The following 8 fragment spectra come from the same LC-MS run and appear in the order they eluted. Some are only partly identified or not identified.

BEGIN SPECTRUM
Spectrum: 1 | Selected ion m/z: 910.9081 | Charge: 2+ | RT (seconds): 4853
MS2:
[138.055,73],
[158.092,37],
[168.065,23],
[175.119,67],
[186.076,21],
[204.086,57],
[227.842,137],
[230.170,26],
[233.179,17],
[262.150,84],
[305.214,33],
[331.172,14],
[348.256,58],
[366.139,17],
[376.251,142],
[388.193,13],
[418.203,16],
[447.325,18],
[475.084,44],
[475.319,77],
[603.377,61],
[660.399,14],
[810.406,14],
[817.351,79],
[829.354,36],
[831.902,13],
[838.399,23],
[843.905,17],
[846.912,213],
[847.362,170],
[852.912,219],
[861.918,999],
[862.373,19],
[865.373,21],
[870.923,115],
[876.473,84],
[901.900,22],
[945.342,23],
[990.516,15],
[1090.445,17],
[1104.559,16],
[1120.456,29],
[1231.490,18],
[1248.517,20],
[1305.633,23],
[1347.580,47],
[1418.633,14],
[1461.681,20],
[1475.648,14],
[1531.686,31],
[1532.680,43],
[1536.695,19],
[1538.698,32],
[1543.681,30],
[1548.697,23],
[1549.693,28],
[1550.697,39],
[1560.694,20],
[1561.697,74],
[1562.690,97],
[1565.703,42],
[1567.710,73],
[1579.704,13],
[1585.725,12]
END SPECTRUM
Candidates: {"[TMTpro]-AVQGTDGGGGSNSS[Phospho]SR": "85%", "[TMTpro]-AVQGTDGGGGSNS[Phospho]SSR": "10%"}
Same sequence; the site is what is uncertain.
Marked peaks, assuming the first: {"y1": 175.12, "y2": 262.15, "y10": 945.34, "b1": 376.25, "b2": 475.32, "b3": 603.38, "b4": 660.40, "b6": 876.47, "b8": 990.52, "b10": 1104.56, "b12": 1305.63, "y1-NH3": 158.09, "y3-H3PO4": 331.17, "y4-H3PO4": 418.20, "y10-H3PO4": 847.36, "y13-H3PO4": 1120.46, "y14-H3PO4": 1248.52, "y15-H3PO4": 1347.58, "b14-H3PO4": 1461.68, "a1": 348.26, "a2": 447.33, "prec-H3PO4++": 861.92, "prec-H2O++": 901.90, "whole tag": 305.21}

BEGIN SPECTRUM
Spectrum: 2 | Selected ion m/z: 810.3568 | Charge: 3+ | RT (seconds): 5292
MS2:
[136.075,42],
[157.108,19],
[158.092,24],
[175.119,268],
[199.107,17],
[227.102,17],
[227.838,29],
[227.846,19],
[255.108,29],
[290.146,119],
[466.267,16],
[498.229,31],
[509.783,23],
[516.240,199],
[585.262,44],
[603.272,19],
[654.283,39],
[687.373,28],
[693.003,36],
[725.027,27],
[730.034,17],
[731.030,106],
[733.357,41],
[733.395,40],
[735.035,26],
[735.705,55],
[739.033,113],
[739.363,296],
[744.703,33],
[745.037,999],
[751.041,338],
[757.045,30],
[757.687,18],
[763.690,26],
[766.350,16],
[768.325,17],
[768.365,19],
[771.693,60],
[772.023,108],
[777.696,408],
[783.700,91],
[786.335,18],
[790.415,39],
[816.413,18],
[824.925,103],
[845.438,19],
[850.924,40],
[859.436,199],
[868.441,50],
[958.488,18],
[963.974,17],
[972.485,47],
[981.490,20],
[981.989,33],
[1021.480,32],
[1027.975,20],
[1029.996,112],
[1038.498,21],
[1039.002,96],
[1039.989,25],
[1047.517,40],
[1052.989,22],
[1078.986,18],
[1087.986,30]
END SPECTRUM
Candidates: {"[TMTpro]-RENLNSYQRNS[Phospho]S[Phospho]PEDR": "95%"}
Marked peaks: {"y1": 175.12, "y2": 290.15, "y4": 516.24, "b5++": 466.27, "b6++": 509.78, "b9++": 733.40, "b10++": 790.42, "y1-H2O": 157.11, "y1-NH3": 158.09, "y4-H2O": 498.23, "y5-H3PO4": 585.26, "b3-NH3": 687.37, "b11-H3PO4++": 824.93, "b14-H3PO4++": 1021.48, "b15-H3PO4++": 1078.99, "prec-H3PO4+++": 777.70, "Imm-Y": 136.08}

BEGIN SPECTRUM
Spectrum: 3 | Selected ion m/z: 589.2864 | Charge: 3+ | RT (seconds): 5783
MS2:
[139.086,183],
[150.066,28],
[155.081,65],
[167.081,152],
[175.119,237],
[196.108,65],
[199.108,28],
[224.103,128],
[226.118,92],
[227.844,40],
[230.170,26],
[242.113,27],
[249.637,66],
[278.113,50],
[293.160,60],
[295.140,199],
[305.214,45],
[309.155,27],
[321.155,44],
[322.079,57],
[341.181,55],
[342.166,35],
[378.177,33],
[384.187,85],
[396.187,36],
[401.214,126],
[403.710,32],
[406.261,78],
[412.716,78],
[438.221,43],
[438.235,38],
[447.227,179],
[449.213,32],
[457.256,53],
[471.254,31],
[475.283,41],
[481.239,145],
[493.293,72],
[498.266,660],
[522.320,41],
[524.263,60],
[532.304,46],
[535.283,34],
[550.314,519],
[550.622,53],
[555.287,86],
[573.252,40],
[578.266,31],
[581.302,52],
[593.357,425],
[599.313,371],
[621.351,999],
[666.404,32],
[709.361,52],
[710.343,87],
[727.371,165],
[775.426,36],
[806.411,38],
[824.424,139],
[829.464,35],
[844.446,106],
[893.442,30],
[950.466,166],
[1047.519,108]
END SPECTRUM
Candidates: {"[TMTpro]-TSGAPGS[Phospho]PQTPPER": "99%"}
Marked peaks: {"y1": 175.12, "y3": 401.21, "y4": 498.27, "y4++": 249.64, "y5": 599.31, "y6": 727.37, "y7": 824.42, "y7++": 412.72, "y10++": 573.25, "b1": 406.26, "b2": 493.29, "b3": 550.31, "b4": 621.35, "b6": 775.43, "y3-NH3": 384.19, "y4-NH3": 481.24, "y5-H2O": 581.30, "y6-H2O": 709.36, "y6-NH3": 710.34, "y7-H2O": 806.41, "y7-H2O++": 403.71, "y8-H3PO4": 893.44, "y8-H3PO4++": 447.23, "y9-H3PO4": 950.47, "y10-H3PO4": 1047.52, "y10-H3PO4++": 524.26, "b2-H2O": 475.28, "b3-H2O": 532.30, "b7-H3PO4": 844.45, "a3": 522.32, "a4": 593.36, "internal PG": 155.08, "internal TP": 199.11, "internal PQ": 226.12, "internal PGS[Phospho]": 322.08, "whole tag": 305.21}

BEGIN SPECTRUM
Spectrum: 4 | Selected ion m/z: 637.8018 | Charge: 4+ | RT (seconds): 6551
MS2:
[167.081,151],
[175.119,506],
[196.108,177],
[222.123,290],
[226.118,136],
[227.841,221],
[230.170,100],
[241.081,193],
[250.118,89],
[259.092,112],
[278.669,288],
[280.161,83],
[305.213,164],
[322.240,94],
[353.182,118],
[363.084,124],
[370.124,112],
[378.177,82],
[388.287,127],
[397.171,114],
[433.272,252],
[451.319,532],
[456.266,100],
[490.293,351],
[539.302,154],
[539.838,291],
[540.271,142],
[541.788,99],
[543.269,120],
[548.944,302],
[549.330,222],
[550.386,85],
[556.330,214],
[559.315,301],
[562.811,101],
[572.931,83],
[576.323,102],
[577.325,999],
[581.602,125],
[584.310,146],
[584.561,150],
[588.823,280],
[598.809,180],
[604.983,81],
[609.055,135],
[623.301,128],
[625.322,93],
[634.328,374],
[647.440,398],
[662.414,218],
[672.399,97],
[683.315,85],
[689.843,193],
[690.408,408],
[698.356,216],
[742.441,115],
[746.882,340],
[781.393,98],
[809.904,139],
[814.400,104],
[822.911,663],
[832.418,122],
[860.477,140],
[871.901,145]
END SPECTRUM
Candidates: {"[TMTpro]-QGSITS[Phospho]PQANEQSVT[Phospho]PQRR": "50%", "[TMTpro]-QGSITS[Phospho]PQANEQS[Phospho]VTPQRR": "40%"}
Same sequence; the site is what is uncertain.
Marked peaks, assuming the first: {"y1": 175.12, "y4": 556.33, "y4++": 278.67, "y11++": 683.32, "b1": 433.27, "b2": 490.29, "b3": 577.33, "b4": 690.41, "y4-NH3": 539.30, "y9-H3PO4++": 541.79, "y10-H3PO4++": 598.81, "y11-H3PO4++": 634.33, "y12-H3PO4++": 698.36, "y13-H3PO4++": 746.88, "b3-H2O": 559.32, "b4-H2O": 672.40, "b6-H3PO4": 860.48, "a3": 549.33, "a4": 662.41, "internal PQ": 226.12, "whole tag": 305.21}

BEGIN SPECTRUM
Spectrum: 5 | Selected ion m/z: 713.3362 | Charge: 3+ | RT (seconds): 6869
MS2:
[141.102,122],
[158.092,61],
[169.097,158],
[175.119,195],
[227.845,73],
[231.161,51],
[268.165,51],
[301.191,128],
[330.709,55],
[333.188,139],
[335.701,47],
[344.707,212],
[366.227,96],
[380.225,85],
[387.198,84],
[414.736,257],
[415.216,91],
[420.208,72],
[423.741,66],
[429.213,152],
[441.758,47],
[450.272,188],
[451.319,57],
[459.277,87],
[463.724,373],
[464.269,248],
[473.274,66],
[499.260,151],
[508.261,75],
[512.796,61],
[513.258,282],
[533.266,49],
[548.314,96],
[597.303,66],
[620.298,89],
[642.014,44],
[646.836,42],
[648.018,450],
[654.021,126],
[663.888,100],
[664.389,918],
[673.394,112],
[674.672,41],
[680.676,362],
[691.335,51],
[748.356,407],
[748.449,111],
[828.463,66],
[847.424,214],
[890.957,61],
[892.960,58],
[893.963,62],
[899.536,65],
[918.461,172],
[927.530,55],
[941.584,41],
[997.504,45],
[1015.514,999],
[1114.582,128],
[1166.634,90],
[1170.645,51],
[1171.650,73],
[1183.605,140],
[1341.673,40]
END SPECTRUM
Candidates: {"[TMTpro]-RAS[Phospho]SAS[Phospho]VPAVGASAEGTR": "95%"}
Marked peaks: {"y1": 175.12, "y3": 333.19, "y5": 533.27, "y6": 620.30, "y7": 691.34, "y8": 748.36, "y9": 847.42, "y10": 918.46, "y11": 1015.51, "y11++": 508.26, "y12": 1114.58, "b1++": 231.16, "b5++": 429.21, "y1-NH3": 158.09, "y11-H2O": 997.50, "y11-H2O++": 499.26, "y13-H3PO4": 1183.61, "y15-H3PO4": 1341.67, "b3-H3PO4++": 301.19, "b4-H3PO4++": 344.71, "b5-H3PO4++": 380.23, "b5-H2O++": 420.21, "b6-H3PO4++": 463.72, "b7-H3PO4++": 513.26, "b9-H3PO4++": 597.30, "b10-H3PO4++": 646.84, "prec-H3PO4+++": 680.68, "internal PA-CO": 141.10, "internal PA": 169.10, "internal VPA": 268.17}

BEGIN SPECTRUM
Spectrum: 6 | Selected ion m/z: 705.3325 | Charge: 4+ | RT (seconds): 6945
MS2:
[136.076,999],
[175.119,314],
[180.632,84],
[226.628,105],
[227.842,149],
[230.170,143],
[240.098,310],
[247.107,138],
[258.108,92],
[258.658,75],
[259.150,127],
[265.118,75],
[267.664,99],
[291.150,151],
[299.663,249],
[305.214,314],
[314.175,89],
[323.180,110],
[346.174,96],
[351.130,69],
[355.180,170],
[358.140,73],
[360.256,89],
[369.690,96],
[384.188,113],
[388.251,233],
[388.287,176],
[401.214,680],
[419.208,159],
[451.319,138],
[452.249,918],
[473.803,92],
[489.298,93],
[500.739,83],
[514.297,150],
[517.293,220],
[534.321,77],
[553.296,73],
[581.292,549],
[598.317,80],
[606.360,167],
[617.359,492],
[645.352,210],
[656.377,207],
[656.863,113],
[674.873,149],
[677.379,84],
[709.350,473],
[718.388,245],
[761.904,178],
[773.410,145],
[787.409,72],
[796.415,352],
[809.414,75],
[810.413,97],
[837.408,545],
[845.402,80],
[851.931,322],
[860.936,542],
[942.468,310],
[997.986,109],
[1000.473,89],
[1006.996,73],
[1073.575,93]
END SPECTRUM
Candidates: {"[TMTpro]-M[Oxidation]EQQYES[Phospho]SSDGTEK[TMTpro]LPER": "85%", "[TMTpro]-M[Oxidation]EQQYESS[Phospho]SDGTEK[TMTpro]LPER": "10%"}
Same sequence; the site is what is uncertain.
Marked peaks, assuming the first: {"y1": 175.12, "y3": 401.21, "y4": 514.30, "y5++": 473.80, "y8++": 617.36, "y9++": 674.87, "y10++": 718.39, "y11++": 761.90, "y12++": 845.40, "b1": 452.25, "b2": 581.29, "b3": 709.35, "b4": 837.41, "b5": 1000.47, "y3-NH3": 384.19, "y12-H3PO4++": 796.42, "y13-H3PO4++": 860.94, "y14-H3PO4++": 942.47, "b2-CH4SO": 517.29, "b3-CH4SO": 645.35, "b4-CH4SO": 773.41, "a2": 553.30, "a4": 809.41, "internal EQ-H2O": 240.10, "internal EQ": 258.11, "Imm-Y": 136.08, "whole tag": 305.21}

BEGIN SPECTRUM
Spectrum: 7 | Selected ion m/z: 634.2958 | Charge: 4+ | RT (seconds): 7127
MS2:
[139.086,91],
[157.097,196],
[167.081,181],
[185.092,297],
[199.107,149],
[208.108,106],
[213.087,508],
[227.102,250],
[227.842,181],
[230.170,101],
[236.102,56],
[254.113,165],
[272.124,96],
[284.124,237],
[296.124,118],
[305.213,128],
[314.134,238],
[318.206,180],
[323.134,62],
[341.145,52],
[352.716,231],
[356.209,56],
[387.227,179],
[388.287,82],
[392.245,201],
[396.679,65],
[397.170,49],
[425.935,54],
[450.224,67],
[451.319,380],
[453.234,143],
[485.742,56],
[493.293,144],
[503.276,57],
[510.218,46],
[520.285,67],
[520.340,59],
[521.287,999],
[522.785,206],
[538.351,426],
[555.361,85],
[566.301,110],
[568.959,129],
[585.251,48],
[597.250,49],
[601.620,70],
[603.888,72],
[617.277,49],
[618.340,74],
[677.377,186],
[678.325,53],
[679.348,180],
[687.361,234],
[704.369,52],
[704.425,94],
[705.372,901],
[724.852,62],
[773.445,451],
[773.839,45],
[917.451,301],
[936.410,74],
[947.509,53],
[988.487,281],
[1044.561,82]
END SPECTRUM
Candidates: {"[TMTpro]-SEPSPDAPESPSSC[Carbamidomethyl]S[Phospho]PSK[TMTpro]": "95%"}
Marked peaks: {"y1": 451.32, "y2": 538.35, "y3++": 318.21, "y8++": 617.28, "y11++": 773.84, "b1": 392.25, "b2": 521.29, "b3": 618.34, "b4": 705.37, "b6": 917.45, "b7": 988.49, "y2-H2O": 520.34, "y4-H3PO4": 704.43, "y4-H3PO4++": 352.72, "y11-H3PO4++": 724.85, "b2-H2O": 503.28, "b4-H2O": 687.36, "a2": 493.29, "a4": 677.38, "internal PS-CO": 157.10, "internal PS-H2O": 167.08, "internal PS": 185.09, "internal EP-CO": 199.11, "internal PD": 213.09, "internal EP": 227.10, "internal SPS-H2O": 254.11, "internal SPS": 272.12, "internal PDA": 284.12, "internal EPS-H2O": 296.12, "internal EPS": 314.13, "internal PSPD": 397.17, "internal PDAPE": 510.22, "internal PESPSS": 585.25, "internal PDAPES": 597.25, "whole tag": 305.21}

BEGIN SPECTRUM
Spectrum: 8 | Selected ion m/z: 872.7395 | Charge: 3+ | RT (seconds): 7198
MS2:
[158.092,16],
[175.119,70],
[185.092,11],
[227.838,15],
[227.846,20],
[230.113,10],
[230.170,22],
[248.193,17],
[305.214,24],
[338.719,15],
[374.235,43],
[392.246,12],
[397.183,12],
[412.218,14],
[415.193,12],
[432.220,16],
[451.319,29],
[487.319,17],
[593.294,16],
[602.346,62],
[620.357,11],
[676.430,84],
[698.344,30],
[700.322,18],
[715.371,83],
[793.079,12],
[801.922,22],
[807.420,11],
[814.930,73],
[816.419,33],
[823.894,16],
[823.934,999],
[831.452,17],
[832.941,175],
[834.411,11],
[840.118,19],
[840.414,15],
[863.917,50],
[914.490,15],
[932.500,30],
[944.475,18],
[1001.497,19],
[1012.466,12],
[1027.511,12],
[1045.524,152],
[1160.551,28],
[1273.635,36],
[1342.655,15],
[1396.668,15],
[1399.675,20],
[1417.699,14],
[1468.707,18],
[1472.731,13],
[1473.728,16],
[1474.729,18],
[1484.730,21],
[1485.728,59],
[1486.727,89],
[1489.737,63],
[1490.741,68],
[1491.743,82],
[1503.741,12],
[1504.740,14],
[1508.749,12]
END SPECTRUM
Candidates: {"[TMTpro]-SRPTSEGSDIES[Phospho]T[Phospho]EPQK[TMTpro]": "25%", "[TMTpro]-SRPTSEGS[Phospho]DIES[Phospho]TEPQK[TMTpro]": "10%", "[TMTpro]-SRPTSEGS[Phospho]DIEST[Phospho]EPQK[TMTpro]": "5%"}
Same sequence; the site is what is uncertain.
Marked peaks, assuming the first: {"y1": 451.32, "y3": 676.43, "y3++": 338.72, "b1": 392.25, "whole tag": 305.21}

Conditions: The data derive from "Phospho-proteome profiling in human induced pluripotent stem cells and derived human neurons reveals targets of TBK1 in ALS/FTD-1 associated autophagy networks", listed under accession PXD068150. The sample analysed here came from Homo sapiens. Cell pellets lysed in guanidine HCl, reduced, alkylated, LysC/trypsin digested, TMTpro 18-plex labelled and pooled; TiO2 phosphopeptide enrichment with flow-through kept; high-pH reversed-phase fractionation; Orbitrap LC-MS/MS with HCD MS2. Experimental condition: method: TMTpro 18-plex, Orbitrap HCD MS2. Digested with trypsin. Spectra were acquired by HCD fragmentation.